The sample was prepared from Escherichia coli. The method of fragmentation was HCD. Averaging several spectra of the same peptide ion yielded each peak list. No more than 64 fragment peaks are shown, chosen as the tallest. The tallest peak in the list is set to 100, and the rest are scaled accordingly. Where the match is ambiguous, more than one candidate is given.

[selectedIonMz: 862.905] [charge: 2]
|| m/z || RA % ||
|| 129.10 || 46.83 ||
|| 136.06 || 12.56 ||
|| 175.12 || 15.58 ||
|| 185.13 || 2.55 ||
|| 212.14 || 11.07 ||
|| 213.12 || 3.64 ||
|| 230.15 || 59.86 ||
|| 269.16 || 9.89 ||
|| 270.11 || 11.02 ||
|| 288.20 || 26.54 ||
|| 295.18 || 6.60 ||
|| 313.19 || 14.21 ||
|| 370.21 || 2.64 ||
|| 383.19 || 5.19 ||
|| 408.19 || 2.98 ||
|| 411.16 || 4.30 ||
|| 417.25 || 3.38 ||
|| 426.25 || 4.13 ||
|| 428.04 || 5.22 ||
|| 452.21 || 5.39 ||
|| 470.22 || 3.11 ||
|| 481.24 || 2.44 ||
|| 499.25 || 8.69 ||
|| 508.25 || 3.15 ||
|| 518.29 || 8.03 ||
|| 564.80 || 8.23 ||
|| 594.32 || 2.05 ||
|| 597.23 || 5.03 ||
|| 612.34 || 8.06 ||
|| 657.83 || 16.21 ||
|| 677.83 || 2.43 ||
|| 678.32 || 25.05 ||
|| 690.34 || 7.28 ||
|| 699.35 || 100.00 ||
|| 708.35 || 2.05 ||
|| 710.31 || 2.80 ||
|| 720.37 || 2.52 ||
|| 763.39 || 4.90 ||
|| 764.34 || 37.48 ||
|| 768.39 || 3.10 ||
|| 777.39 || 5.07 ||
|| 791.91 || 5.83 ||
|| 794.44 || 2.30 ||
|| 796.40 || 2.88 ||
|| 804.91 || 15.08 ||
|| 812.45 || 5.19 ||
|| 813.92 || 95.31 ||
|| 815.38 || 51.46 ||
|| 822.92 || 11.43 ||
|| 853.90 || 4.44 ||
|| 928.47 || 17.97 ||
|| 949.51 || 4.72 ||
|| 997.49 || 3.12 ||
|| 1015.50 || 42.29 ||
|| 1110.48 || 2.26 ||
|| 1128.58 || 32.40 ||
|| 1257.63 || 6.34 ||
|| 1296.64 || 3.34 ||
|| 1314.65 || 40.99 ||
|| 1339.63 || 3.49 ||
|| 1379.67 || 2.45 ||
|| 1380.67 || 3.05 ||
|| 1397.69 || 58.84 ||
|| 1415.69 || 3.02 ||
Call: TKT(ph)GELSIHC(cam)TELR 65%; T(ph)KTGELSIHC(cam)TELR 35%
The site of the modification is ambiguous.
Species: Escherichia coli
Fragment assignments, taking the likeliest candidate:
m/z 175.12: y1
m/z 288.20: y2
m/z 417.25: y3
m/z 518.29: y4
m/z 678.32: y5
m/z 815.38: y6
m/z 928.47: y7
m/z 1015.50: y8
m/z 508.25: y8 2+
m/z 1128.58: y9
m/z 564.80: y9 2+
m/z 1257.63: y10
m/z 1314.65: y11
m/z 657.83: y11 2+
m/z 230.15: b2
m/z 411.16: b3
m/z 597.23: b5
m/z 710.31: b6
m/z 997.49: y8-H2O
m/z 1296.64: y11-H2O
m/z 1397.69: y12-H3PO4
m/z 763.39: y13-H3PO4 2+
m/z 212.14: b2-H2O
m/z 213.12: b2-NH3
m/z 313.19: b3-H3PO4
m/z 370.21: b4-H3PO4
m/z 499.25: b5-H3PO4
m/z 612.34: b6-H3PO4
m/z 812.45: b8-H3PO4
m/z 949.51: b9-H3PO4
m/z 1339.63: b12-H3PO4
m/z 813.92: parent-H3PO4 2+
m/z 853.90: parent-H2O 2+